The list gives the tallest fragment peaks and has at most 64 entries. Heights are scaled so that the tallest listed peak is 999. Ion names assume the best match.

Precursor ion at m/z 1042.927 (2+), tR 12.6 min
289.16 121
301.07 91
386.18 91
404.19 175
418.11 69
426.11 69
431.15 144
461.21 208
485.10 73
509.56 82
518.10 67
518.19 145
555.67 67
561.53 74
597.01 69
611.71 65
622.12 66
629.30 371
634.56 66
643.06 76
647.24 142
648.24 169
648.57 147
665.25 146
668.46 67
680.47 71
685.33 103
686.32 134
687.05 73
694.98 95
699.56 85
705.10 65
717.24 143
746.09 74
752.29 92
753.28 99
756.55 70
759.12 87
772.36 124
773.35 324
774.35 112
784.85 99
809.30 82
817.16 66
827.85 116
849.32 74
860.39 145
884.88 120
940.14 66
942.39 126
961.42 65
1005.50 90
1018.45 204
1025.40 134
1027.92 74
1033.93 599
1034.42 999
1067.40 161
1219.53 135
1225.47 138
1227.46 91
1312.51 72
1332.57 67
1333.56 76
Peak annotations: 289.16 (y3), 404.19 (y4), 461.21 (y5), 629.30 (y7), 686.32 (y8), 773.35 (y9), 860.39 (y10), 961.42 (y11), 1018.45 (y12), 1219.53 (y14), 1333.56 (y16), 827.85 (y19++), 884.88 (y20++), 942.39 (y21++), 431.15 (b4), 665.25 (b6), 752.29 (b7), 809.30 (b8), 1067.40 (b11), 1225.47 (b13), 1312.51 (b14), 386.18 (y4-H2O), 647.24 (b6-H2O), 648.24 (b6-NH3), 1033.93 (precursor-H2O++), 1034.42 (precursor-NH3++)
Match: SNDNSFSGGSNGTSSGPAGN(+0.98)GGR
Assignment confidence: 0.98
Mods: deamidation on N20
Formula: C79H121N29O38
Calculated mass: 2083.8427 Da
Explained intensity: 61%
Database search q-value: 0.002
Source protein: Glycine-rich domain-containing protein (33, Q9B088)
Position in protein: 219-241
Measured neutral mass: 2083.839 Da

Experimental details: The sample originates from Mycobacterium phage Bxb1. Recorded for this sample: material: purified phage particles; extract: SDS lysate, S-trap tryptic digest. Digest: trypsin. Mass spectrometer used: timsTOF Pro 2.